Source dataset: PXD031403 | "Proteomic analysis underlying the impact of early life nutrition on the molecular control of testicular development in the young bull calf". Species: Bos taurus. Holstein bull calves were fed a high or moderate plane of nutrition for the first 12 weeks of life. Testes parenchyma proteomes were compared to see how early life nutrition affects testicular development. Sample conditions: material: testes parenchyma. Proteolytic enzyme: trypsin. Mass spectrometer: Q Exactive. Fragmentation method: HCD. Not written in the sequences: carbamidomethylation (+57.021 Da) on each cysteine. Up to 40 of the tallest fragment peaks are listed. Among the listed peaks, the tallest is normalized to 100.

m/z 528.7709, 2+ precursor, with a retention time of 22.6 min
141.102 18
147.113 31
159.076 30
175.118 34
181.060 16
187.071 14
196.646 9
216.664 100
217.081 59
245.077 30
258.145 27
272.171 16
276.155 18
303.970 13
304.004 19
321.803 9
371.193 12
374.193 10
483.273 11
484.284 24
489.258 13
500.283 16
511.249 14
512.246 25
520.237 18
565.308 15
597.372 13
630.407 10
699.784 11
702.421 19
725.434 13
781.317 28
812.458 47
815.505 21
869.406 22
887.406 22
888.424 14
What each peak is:
| m/z | ion |
|---|---|
| 147.11 | y1 |
| 217.08 | a2 |
| 245.08 | b2 |
| 484.28 | y4 |
| 597.37 | y5 |
| 725.43 | y7 |
| 812.46 | y8 |
Likeliest peptide: DESGAIHVTK [0.99]
Mods: none
Monoisotopic mass: 1055.5247 Da
Backbone bonds with an ion: 5 of 9
From protein: Vacuolar protein sorting-associated protein 8 homolog (VPS8, A0A3Q1MA47)
Residues: 372-381
Taxon: Bos taurus
Stretches of unproven order: D1-E2, G4-A5, H7-T9